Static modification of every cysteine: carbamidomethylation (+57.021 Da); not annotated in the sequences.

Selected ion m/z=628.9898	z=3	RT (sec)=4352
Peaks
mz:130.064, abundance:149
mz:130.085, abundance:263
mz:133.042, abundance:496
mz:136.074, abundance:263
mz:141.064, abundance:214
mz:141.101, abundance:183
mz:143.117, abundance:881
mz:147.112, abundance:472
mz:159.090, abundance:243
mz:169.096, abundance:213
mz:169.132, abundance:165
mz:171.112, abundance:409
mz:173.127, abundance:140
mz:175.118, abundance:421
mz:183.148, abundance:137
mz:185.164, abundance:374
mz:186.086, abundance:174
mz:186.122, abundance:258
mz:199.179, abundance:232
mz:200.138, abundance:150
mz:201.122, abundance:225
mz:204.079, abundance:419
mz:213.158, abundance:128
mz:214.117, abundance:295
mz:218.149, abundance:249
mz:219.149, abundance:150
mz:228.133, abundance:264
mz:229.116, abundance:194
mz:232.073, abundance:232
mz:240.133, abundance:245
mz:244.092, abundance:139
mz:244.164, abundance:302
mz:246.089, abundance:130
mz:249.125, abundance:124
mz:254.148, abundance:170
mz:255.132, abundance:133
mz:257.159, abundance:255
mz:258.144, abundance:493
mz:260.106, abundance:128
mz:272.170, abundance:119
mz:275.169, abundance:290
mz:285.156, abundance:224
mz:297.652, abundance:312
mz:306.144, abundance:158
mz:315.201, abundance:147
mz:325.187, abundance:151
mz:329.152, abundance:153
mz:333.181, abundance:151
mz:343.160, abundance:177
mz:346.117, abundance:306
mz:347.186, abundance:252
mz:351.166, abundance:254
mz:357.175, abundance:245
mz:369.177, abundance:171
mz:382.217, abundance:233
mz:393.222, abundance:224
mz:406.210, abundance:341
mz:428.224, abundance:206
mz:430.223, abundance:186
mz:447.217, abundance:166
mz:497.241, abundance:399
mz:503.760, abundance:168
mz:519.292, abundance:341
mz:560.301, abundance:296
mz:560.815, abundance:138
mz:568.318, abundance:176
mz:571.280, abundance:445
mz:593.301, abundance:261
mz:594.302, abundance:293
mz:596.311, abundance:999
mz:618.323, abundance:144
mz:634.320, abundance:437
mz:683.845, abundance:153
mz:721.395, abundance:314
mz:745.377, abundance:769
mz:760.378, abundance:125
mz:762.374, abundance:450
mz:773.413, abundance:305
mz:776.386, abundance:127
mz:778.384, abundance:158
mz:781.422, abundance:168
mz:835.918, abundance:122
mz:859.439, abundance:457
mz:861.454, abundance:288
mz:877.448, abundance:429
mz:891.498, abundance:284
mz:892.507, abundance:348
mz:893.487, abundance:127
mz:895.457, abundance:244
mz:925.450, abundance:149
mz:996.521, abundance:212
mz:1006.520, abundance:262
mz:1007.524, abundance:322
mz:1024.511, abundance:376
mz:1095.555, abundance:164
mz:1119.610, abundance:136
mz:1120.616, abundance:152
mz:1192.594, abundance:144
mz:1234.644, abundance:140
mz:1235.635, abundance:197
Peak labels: 130.085 y1-NH3 | 147.112 y1 | 257.159 y2-H2O | 258.144 y2-NH3 | 275.169 y2 | 329.152 int(N(deam)GR) | 343.160 int(VQD) | 347.186 b7 2+ | 357.175 int(QDL) | 382.217 int(GRPA) | 406.210 y3 | 428.224 b4 | 430.223 b9-H2O 2+ | 503.760 b10-H2O 2+ | 519.292 y4 | 568.318 a6 | 596.311 b6 | 634.320 y5 | 683.845 b13 2+ | 762.374 y6 | 859.439 b9-H2O | 861.454 y7 | 877.448 b9 | 996.521 a10 | 1024.511 b10 | 1095.555 y9 | 1192.594 y10
Best hit: VN(deam)GRPAPPSFVQDLMQK (good)
Formula: C83H133N23O25S | Calculated mass: 1883.9564 Da | Protein: Putative beta-phosphoglucomutase (NITMOv2_1428, A0A0K2GA83) | Residues: 58-74 | Taxon: Nitrospira moscoviensis | Precursor neutral mass: 1883.948 Da | Order taken from the database: V1-R4, P5-A6

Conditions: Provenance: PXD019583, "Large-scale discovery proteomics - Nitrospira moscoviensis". The specimen is from Nitrospira moscoviensis. The sample: run type: fraction series; strain: M-1; genome: NZ_CP011801.1; material: cells; medium: NOB mineral salts medium with nitrite; setting: membrane bioreactor, steady state; extract: soluble protein fraction, high pH reversed-phase fractionated; fraction: high pH fraction 6. Digestion protease: trypsin. MS instrument: Q Exactive.